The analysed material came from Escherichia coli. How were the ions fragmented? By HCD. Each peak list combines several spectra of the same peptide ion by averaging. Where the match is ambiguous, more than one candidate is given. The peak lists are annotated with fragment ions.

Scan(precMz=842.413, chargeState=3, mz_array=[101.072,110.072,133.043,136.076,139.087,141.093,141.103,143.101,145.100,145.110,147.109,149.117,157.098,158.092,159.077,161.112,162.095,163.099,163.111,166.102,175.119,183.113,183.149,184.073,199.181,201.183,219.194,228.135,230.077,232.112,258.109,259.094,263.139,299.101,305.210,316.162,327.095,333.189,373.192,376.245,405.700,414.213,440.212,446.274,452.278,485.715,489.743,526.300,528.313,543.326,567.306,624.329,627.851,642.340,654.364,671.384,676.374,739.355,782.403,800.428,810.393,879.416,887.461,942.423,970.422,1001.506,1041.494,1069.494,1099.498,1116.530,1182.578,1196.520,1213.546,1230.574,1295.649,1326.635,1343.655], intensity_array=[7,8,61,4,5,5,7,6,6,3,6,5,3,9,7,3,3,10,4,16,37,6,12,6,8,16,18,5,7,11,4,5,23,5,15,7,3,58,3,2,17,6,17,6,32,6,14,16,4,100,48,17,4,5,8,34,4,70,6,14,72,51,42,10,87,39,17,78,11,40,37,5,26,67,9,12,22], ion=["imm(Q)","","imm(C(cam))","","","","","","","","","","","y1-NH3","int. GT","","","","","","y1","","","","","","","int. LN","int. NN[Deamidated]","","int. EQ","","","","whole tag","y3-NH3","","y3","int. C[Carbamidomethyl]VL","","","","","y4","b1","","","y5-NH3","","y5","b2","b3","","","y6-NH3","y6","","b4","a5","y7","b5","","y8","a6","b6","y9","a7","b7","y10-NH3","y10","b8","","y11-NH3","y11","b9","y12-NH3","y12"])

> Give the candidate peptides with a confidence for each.
[iTRAQ8plex]-FDGN[Deamidated]AC[Carbamidomethyl]VLLNN[Deamidated]NSEQPIGTR
Confidence: fairly high
Other candidates: [iTRAQ8plex]-FDGN[Deamidated]AC[Carbamidomethyl]VLLNNN[Deamidated]SEQPIGTR - very low

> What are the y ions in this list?
y1, y3, y4, y5, y6, y7, y8, y9, y10, y11 and y12.

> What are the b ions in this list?
b1, b2, b3, b4, b5, b6, b7, b8 and b9.

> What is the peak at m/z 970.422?
m/z 970.422 corresponds to b6, i.e. the first 6 residues (FDGNAC), charge 1+.

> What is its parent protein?
Large ribosomal subunit protein uL14 (rplN, P0ADY3), residues 79 to 98.